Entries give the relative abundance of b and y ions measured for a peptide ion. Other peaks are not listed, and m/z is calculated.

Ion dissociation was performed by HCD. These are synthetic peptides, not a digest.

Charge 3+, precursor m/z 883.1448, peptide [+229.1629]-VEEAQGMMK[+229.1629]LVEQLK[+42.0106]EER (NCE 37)
(1237.1577 0.680) <b17++>
(1185.6473 0.430) <y9>
(1172.6365 0.240) <b16++>
(1160.0979 0.710) <y17++>
(1108.1151 0.300) <b15++>
(1095.5767 0.280) <y16++>
(1072.5634 0.520) <y8>
(1031.0553 0.360) <y15++>
(1023.0624 0.490) <b14++>
(995.5368 0.200) <y14++>
(973.4949 0.550) <y7>
(966.5204 0.730) <b13++>
(931.5075 0.280) <y13++>
(902.9968 0.510) <y12++>
(902.4911 0.920) <b12++>
(844.4523 0.560) <y6>
(843.4410 0.390) <b6>
(837.9698 0.860) <b11++>
(837.4765 0.330) <y11++>
(788.4356 0.930) <b10++>
(786.4195 0.380) <b5>
(771.9563 0.210) <y10++>
(731.8936 1.000) <b9++>
(716.3937 0.190) <y5>
(658.3609 0.490) <b4>
(603.3097 0.200) <y4>
(587.3238 0.610) <b3>
(458.2812 0.440) <b2>
(433.2041 0.230) <y3>
(329.2386 0.700) <b1>
(304.1616 0.920) <y2>
(175.1190 0.960) <y1>

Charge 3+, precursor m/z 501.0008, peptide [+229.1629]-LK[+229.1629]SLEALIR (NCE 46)
(1158.7407 0.010) <y8>
(1100.7080 0.020) <b6>
(1029.6709 0.080) <b5>
(801.4828 0.130) <y7>
(714.4509 0.060) <y6>
(700.5121 0.010) <b2>
(607.3997 0.040) <b7++>
(601.3668 0.080) <y5>
(579.8740 0.050) <y8++>
(550.8576 0.320) <b6++>
(515.3391 1.000) <b5++>
(472.3242 0.270) <y4>
(450.8178 0.230) <b4++>
(401.2871 0.040) <y3>
(394.2757 0.180) <b3++>
(350.7597 0.060) <b2++>
(343.2543 0.130) <b1>
(288.2030 0.070) <y2>
(175.1190 0.730) <y1>

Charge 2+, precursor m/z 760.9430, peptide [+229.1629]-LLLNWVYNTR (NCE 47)
(1178.6317 0.060) <y9>
(1065.5476 0.070) <y8>
(968.6130 0.020) <b6>
(952.4636 0.070) <y7>
(869.5446 0.160) <b5>
(838.4206 0.060) <y6>
(683.4653 0.810) <b4>
(652.3413 0.060) <y5>
(569.4224 0.420) <b3>
(553.2729 0.100) <y4>
(456.3383 0.690) <b2>
(390.2096 0.090) <y3>
(343.2543 1.000) <b1>
(276.1666 0.130) <y2>
(175.1190 0.490) <y1>

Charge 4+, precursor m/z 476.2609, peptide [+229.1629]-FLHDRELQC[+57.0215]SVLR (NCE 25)
(807.9166 0.020) <b11++>
(763.3988 0.020) <y12++>
(762.3927 0.030) <y6>
(758.3824 0.140) <b10++>
(742.4086 0.020) <b4>
(714.8664 0.140) <b9++>
(706.8568 0.100) <y11++>
(638.3273 0.460) <y10++>
(634.8511 0.910) <b8++>
(634.3341 0.850) <y5>
(580.8138 0.090) <y9++>
(570.8218 0.530) <b7++>
(514.2798 0.130) <b6++>
(505.9240 0.070) <b10+++>
(490.3227 0.290) <b2>
(476.9134 0.090) <b9+++>
(474.3035 0.830) <y4>
(471.5736 0.150) <y11+++>
(449.7585 0.050) <b5++>
(423.5698 1.000) <b8+++>
(387.2714 0.480) <y3>
(381.7000 0.020) <y6++>
(380.8836 0.120) <b7+++>
(377.2386 0.110) <b1>
(371.7079 0.050) <b4++>
(343.1889 0.100) <b6+++>
(317.6707 0.140) <y5++>
(314.1944 0.150) <b3++>
(288.2030 0.430) <y2>
(237.6554 0.030) <y4++>
(194.1394 0.030) <y3++>
(175.1190 0.200) <y1>

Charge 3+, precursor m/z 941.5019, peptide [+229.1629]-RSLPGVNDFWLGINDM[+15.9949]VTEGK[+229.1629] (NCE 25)
(1754.8984 0.111) <y13>
(1684.9373 0.074) <b13>
(1514.8317 0.185) <b11>
(1421.7507 0.111) <y11>
(1401.7477 0.111) <b10>
(1308.6666 0.407) <y10>
(1251.6453 0.074) <y9>
(1215.6683 0.148) <b9>
(1195.6042 0.185) <b19++>
(1138.5612 0.519) <y8>
(1131.0829 0.148) <b18++>
(1080.5591 0.519) <b17++>
(1068.6000 0.111) <b8>
(1031.0249 0.370) <b16++>
(1024.5182 0.222) <y7>
(957.5072 0.741) <b15++>
(909.4913 0.593) <y6>
(899.9937 0.407) <b14++>
(842.9722 0.815) <b13++>
(839.5300 0.074) <b6>
(804.4186 0.111) <y12++>
(786.4302 0.629) <b12++>
(762.4559 0.259) <y5>
(757.9195 0.852) <b11++>
(711.3790 0.148) <y11++>
(701.3774 0.556) <b10++>
(663.3875 0.778) <y4>
(654.8370 0.185) <y10++>
(608.3378 0.222) <b9++>
(586.3874 0.333) <b3>
(569.7842 0.111) <y8++>
(562.3398 0.296) <y3>
(534.8036 1.000) <b8++>
(477.2901 0.037) <b7++>
(473.3033 0.037) <b2>
(433.2972 0.370) <y2>
(420.2687 0.037) <b6++>
(376.2757 0.370) <y1>